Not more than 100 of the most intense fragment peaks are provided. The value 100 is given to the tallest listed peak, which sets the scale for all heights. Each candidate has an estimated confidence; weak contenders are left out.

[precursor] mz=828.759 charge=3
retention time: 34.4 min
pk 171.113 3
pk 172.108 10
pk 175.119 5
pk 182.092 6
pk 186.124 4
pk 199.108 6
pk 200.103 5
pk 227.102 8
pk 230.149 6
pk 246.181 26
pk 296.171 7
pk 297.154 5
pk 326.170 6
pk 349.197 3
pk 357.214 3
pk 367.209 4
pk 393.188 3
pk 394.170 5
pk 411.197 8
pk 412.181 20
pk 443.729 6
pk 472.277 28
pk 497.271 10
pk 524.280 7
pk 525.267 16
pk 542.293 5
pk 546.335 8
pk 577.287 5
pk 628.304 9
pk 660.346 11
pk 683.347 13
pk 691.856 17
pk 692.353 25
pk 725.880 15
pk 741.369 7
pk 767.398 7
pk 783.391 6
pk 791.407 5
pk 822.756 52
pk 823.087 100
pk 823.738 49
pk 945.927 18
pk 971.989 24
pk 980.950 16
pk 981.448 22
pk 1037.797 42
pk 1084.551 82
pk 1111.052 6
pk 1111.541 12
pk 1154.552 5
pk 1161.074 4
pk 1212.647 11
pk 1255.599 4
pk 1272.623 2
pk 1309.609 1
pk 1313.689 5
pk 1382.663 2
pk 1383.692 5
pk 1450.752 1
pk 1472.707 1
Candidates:
1. QGKDIYTIDHTKPTPESTPEVK	0.90
Elemental formula: C109H174N28O38
Share of listed intensity explained: 69%
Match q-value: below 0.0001
From protein: Lysine-specific demethylase 4C (Kdm4c, Q8VCD7)
Protein's organism: Mus musculus
Residues whose order the peaks leave open: Q1-I5, Y6-I8, P13-T14, P15-T18, P19-E20, V21-K22
Peak labels: prec-NH3 3+ 823.087; y(10) 1084.551; prec-H2O 3+ 822.756; y(4) 472.277; y(2) 246.181; b(12)-NH3 2+ 692.353; y(17) 2+ 971.989; b(4)-NH3 412.181; b(12)-H2O 2+ 691.856; b(5)-NH3 525.267; y(13) 2+ 725.880; b(20)-NH3 2+ 1111.541; y(11) 1212.647; b(11)-NH3 2+ 628.304; b(4)-H2O 411.197; internal-PE 227.102; b(3)-H2O 296.171; b(5)-H2O 524.280; internal-PT 199.108; internal-TK 230.149; internal-PEV 326.170; y(14) 2+ 783.391; y(8) 2+ 443.729; y(12) 1313.689; b(5) 542.293; b(10)-NH3 1154.552; b(3)-NH3 297.154; b(10)-H2O 2+ 577.287; b(12)-NH3 1383.692; b(21)-NH3 2+ 1161.074; b(11)-NH3 1255.599; internal-GK 186.124; internal-HTK 367.209; internal-PT-CO 171.113; internal-HTK-H2O 349.197; y(3)-H2O 357.214; b(11) 1272.623; y(13) 1450.752

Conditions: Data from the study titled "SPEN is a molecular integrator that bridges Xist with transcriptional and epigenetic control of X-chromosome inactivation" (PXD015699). In terms of species, the sample is from Mus musculus. The protein sample was treated with trypsin for digestion. Instrument and fragmentation method: Q Exactive HF-X, HCD.